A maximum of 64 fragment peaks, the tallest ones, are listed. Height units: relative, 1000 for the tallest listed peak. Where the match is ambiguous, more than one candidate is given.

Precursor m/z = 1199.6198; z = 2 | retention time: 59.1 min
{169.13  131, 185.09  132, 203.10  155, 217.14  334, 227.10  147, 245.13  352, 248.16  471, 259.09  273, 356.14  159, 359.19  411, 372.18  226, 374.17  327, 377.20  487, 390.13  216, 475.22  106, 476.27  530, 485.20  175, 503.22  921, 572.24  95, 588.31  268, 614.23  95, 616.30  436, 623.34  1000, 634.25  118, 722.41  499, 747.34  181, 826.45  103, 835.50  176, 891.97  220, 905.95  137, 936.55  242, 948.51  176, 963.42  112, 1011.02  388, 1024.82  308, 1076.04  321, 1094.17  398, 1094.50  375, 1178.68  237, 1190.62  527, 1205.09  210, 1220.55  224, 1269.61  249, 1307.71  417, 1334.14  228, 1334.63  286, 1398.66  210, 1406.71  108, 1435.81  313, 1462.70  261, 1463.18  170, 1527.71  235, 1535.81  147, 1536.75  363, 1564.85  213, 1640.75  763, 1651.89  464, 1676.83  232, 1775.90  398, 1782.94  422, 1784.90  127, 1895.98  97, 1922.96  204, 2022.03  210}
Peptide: LMEEIMSEKENKTIVFVETK (99%)
Mods: none | Molecular formula: C105H176N24O35S2 | Intensity explained: 68% | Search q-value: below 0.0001 | Protein: Probable ATP-dependent RNA helicase DDX5 (Ddx5, Q61656) | Location: 332-351 | Precursor neutral mass: 2397.225 Da
Interpreted peaks: 623.34 y5, 503.22 b4, 476.27 y4, 1190.62 precursor-H2O++, 722.41 y6, 377.20 y3, 248.16 y2, 1651.89 y14, 616.30 b5, 1782.94 y15, 1307.71 y11, 359.19 y3-H2O, 1775.90 b15, 245.13 b2, 217.14 a2, 374.17 b3, 1076.04 b18++, 1435.81 y12, 259.09 EE internal, 588.31 a5, 1462.70 b12, 936.55 y8, 1178.68 y10, 1676.83 b14, 372.18 EEI internal, 1220.55 b10, 891.97 y15++, 390.13 MEE internal, 1564.85 y13, 2022.03 b17, 1922.96 b16, 747.34 b6, 835.50 y7, 948.51 y16++, 963.42 b8, 475.22 a4, 826.45 y14++

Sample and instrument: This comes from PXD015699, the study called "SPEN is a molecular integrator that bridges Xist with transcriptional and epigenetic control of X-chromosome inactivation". In terms of species, the sample is from Mus musculus. Proteins were subjected to digestion with trypsin. The mass spectrometer used was Q Exactive HF-X, with HCD as the fragmentation method.